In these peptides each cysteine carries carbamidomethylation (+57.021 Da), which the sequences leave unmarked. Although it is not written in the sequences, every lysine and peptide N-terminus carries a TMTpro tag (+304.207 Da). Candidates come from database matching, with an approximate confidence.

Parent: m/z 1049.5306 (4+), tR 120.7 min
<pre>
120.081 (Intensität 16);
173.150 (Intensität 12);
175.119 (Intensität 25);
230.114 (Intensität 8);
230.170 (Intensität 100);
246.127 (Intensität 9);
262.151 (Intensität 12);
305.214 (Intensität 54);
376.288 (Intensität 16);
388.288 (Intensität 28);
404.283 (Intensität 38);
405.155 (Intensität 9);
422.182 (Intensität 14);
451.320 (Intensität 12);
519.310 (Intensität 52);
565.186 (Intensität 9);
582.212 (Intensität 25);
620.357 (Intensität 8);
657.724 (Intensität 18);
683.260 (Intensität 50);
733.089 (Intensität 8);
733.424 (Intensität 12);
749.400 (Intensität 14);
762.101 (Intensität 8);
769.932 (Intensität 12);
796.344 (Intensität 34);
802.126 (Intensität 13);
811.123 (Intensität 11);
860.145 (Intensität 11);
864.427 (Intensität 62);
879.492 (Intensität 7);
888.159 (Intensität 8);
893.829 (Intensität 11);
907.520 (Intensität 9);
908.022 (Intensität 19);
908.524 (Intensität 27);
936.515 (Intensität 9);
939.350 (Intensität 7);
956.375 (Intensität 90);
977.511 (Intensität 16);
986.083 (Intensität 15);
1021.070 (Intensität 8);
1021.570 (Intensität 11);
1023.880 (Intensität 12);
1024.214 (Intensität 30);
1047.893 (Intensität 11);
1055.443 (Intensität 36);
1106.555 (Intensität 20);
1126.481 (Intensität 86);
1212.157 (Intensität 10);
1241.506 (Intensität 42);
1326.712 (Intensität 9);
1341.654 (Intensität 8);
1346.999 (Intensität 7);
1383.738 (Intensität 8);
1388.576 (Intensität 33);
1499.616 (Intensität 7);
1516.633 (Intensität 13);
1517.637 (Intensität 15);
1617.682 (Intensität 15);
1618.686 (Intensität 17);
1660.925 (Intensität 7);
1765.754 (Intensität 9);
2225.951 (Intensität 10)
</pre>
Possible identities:
1. VDTEDIEKKPESFFTQFDAVCLTCCSR | confident, 99%
Modified residues: only the fixed ones
Molecular formula: C164[13C]21H291N39[15N]6O58S3
Theoretical neutral mass: 4194.0893 Da
Explained intensity: 75%
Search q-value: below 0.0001
Protein match: SUMO-activating enzyme subunit 1 (SAE1, Q9UBE0)
Residues: 110-136
Protein's organism: Homo sapiens
Observed mass: 4194.093 Da
Fragment matches:
immonium F 120.081
y1 175.119
internal TQ 230.114
y2 262.151
cleaved tag 305.214
a1 376.288
b1 404.283
y3-NH3 405.155
y3 422.182
b2 519.310
y4-NH3 565.186
y4 582.212
b3 620.357
b9^3 657.724
y5 683.260
b11^3 733.089
b11^3 iso1 733.424
b4 749.400
b12^3 762.101
b8^2 769.932
y6 796.344
b13^3 811.123
b14^3 860.145
b5 864.427
b15^3 893.829
b16^3 936.515
y7-NH3 939.350
y7 956.375
b6 977.511
b9^2 986.083
b18^3 1023.880
b18^3 iso1 1024.214
y8 1055.443
b7 1106.555
y9 1126.481
y10 1241.506
y11 1388.576
y12-NH3 1499.616
y12 1516.633
y12 iso1 1517.637
y13 1617.682
y13 iso1 1618.686

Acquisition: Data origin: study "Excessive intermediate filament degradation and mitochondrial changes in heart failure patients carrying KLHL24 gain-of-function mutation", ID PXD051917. Sample from Homo sapiens. Protein digestion was performed with trypsin. The peptide ions were fragmented by HCD; the mass spectrometer was Orbitrap Exploris 480.